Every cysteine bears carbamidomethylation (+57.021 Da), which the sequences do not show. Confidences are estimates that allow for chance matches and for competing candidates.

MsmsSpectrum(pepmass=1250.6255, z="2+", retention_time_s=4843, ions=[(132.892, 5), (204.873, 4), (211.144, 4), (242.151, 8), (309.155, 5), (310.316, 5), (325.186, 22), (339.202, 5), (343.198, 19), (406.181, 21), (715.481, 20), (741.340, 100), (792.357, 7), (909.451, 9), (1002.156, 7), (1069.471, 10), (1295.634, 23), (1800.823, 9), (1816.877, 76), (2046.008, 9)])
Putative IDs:
  LQTMPIPGPNGVLLYNGTIDCAR	fairly high, 90%
Modified residues: only the fixed ones
Calculated mass: 2499.2614 Da
Precursor mass error: -10.0 ppm
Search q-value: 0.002
Species: Apis mellifera
Observed mass: 2499.236 Da
Stretches of unproven order: L1-Q2, M4-I6, P7-V12, Y15-N16, G17-D20, C21-R23
Interpreted peaks: 211.14 int. PI | 242.15 b2 | 325.19 b3-H2O | 343.20 b3 | 406.18 y3 | 792.36 y7 | 1069.47 y9 | 1295.63 y11 | 1816.88 y17

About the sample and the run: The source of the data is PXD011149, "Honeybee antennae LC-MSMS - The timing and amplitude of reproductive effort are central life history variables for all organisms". The sample derives from Apis mellifera. Proteins were cut into peptides with trypsin. What were the spectra measured on? Q Exactive.